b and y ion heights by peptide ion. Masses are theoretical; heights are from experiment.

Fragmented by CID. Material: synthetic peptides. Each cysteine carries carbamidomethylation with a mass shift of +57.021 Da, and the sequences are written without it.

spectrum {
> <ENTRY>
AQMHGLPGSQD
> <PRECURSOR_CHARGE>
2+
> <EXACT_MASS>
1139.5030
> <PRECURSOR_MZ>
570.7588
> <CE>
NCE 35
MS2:
(262.103,30) y2 | (349.135,20) y3 |
(406.157,10) y4 | (440.211,20) b9^2+ |
(468.202,40) b4 | (503.210,999) y5 |
(504.240,699) b10^2+ | (525.224,20) b5 |
(638.308,929) b6 | (673.315,20) y7 |
(735.361,30) b7 | (792.382,30) b8 |
(879.414,70) b9 | (941.415,20) y9
}

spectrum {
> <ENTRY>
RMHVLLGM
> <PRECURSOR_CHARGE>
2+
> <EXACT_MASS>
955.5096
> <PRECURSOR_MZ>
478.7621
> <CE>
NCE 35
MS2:
(150.058,80) y1 | (207.080,180) y2 |
(262.642,60) b4^2+ | (288.149,20) b2 |
(319.184,470) b5^2+ | (320.164,210) y3 |
(335.191,20) y6^2+ | (375.726,839) b6^2+ |
(400.712,40) y7^2+ | (404.237,999) b7^2+ |
(425.208,160) b3 | (433.248,160) y4 |
(524.276,270) b4 | (532.316,50) y5 |
(637.360,729) b5 | (669.375,30) y6 |
(750.444,270) b6 | (807.466,110) b7
}

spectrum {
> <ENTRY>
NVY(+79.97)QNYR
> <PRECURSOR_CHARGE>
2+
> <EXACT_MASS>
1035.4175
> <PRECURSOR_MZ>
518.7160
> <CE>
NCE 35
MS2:
(175.119,30) y1 | (214.119,160) b2 |
(338.182,30) y2 | (452.225,40) y3 |
(457.148,70) b3 | (461.695,100) y6^2+ |
(580.284,120) y4 | (585.207,10) b4 |
(699.250,10) b5 | (823.313,999) y5 |
(862.313,20) b6 | (922.382,20) y6
}

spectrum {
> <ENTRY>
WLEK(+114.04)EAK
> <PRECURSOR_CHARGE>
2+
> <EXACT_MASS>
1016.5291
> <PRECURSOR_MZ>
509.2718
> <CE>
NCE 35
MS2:
(147.113,10) y1 | (218.150,200) y2 |
(300.171,210) b2 | (347.193,50) y3 |
(429.213,70) b3 | (589.330,210) y4 |
(671.351,30) b4 | (718.373,999) y5 |
(800.394,190) b5 | (831.457,150) y6 |
(871.431,80) b6
}

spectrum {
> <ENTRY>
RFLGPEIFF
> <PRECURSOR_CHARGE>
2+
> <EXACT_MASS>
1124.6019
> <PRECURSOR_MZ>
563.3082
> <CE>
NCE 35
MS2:
(166.086,60) y1 | (304.177,20) b2 |
(313.155,669) y2 | (350.692,200) b6^2+ |
(407.235,260) b7^2+ | (417.261,80) b3 |
(426.239,40) y3 | (474.282,30) b4 |
(480.769,849) b8^2+ | (555.281,160) y4 |
(652.334,30) y5 | (700.378,70) b6 |
(709.356,40) y6 | (813.462,999) b7 |
(822.440,40) y7 | (960.530,310) b8
}

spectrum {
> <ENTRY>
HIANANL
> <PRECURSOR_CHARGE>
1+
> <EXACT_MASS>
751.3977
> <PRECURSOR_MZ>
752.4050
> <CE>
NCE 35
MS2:
(246.145,40) y2 | (251.150,270) b2 |
(317.182,60) y3 | (322.187,120) b3 |
(431.225,30) y4 | (436.230,270) b4 |
(502.262,320) y5 | (507.267,999) b5 |
(615.346,100) y6 | (621.310,879) b6
}

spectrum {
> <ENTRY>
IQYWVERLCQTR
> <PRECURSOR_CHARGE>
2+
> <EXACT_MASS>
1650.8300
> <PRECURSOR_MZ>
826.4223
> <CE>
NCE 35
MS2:
(242.150,162) b2 | (276.167,62) y2 |
(404.225,112) y3 | (405.213,337) b3 |
(417.224,637) y6^2+ | (481.745,37) y7^2+ |
(488.256,25) b7^2+ | (531.280,75) y8^2+ |
(564.256,512) y4 | (591.293,187) b4 |
(624.319,300) y9^2+ | (624.813,25) b9^2+ |
(677.340,999) y5 | (688.843,75) b10^2+ |
(690.361,137) b5 | (705.851,649) y10^2+ |
(739.366,50) b11^2+ | (769.880,137) y11^2+ |
(819.404,37) b6 | (833.441,225) y6 |
(962.484,62) y7 | (975.505,512) b7 |
(1061.552,125) y8 | (1088.589,350) b8 |
(1247.631,25) y9 | (1248.619,250) b9 |
(1376.678,325) b10 | (1410.695,50) y10 |
(1477.726,412) b11
}

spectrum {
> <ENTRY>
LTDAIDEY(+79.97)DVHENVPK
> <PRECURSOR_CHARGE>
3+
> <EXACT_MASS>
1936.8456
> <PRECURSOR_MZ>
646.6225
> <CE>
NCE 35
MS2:
(215.139,40) b2 | (244.166,40) y2 |
(330.166,20) b3 | (343.234,10) y3 |
(362.193,20) y6^2+ | (401.203,60) b4 |
(411.727,40) y7^2+ | (457.277,20) y4 |
(469.241,20) y8^2+ | (514.287,70) b5 |
(586.320,20) y5 | (590.755,30) y9^2+ |
(629.314,130) b6 | (655.277,30) y10^2+ |
(676.774,10) b11^2+ | (712.790,480) y11^2+ |
(723.378,20) y6 | (741.295,10) b12^2+ |
(769.332,300) y12^2+ | (798.317,10) b13^2+ |
(804.851,90) y13^2+ | (822.447,10) y7 |
(847.851,20) b14^2+ | (862.364,999) y14^2+ |
(896.377,10) b15^2+ | (912.888,220) y15^2+ |
(1116.413,10) b9 | (1481.583,10) b12
}